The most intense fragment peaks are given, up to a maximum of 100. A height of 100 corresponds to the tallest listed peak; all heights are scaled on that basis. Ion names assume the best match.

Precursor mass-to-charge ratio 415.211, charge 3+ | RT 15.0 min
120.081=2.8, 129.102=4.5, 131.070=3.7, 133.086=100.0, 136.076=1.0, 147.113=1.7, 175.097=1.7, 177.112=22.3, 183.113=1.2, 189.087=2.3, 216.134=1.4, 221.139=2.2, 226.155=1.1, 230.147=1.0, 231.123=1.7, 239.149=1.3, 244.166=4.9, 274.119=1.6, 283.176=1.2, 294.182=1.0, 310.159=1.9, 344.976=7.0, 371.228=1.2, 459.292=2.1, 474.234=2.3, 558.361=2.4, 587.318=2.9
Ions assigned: nothing assigned
Ranking: unknown

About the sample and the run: Biological source: Drosophila melanogaster. Experimental condition: material: ovary; genotype: transgenic Zucchini-TurboID; treatment: bait: Zucchini-TurboID; extract: streptavidin-enriched biotinylated peptides. Digest: trypsin. Spectra were acquired by HCD fragmentation; the instrument was Orbitrap Eclipse.